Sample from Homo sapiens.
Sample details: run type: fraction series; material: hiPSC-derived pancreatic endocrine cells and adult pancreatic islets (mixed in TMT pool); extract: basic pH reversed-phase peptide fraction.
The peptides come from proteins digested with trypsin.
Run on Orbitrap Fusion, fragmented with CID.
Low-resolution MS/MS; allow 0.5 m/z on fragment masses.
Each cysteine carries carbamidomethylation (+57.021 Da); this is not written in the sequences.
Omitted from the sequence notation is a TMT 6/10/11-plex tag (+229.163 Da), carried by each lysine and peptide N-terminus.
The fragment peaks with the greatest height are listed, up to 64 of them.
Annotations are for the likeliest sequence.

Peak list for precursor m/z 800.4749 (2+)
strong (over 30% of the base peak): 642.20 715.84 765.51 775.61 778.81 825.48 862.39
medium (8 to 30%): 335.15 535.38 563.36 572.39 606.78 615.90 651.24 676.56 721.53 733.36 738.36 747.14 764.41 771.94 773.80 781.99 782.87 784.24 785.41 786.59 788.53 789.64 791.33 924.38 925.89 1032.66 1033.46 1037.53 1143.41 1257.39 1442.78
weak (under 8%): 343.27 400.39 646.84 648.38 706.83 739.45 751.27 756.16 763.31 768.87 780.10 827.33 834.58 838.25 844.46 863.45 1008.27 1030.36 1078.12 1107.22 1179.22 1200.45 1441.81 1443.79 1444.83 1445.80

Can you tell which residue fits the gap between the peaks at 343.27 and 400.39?
Subtraction gives 57.12, which matches the residue mass of glycine (G) (57.02).

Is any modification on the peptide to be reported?
None.

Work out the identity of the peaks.
y6 at 738.36 | y7 at 825.48 | y8 at 924.38 | y9 at 1037.53 | y10 at 1200.45 | y11 at 1257.39 | b1 at 343.27 | b2 at 400.39 | b3 at 563.36 | b4 at 676.56 | b5 at 775.61 | b6 at 862.39 | b6-H2O at 844.46 | a3 at 535.38 | a4 at 648.38 | a6 at 834.58 | p-H2O²⁺ at 791.33 | y6 M+1 at 739.45 | b6 M+1 at 863.45

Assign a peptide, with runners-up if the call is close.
{"LGYLVSPPQQIR": 0.99}

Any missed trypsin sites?
Missed sites: 0.

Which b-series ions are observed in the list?
b1, b2, b3, b4, b5 and b6.

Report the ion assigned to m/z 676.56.
m/z 676.56 = b4; the first 4 residues (LGYL), charge 1+.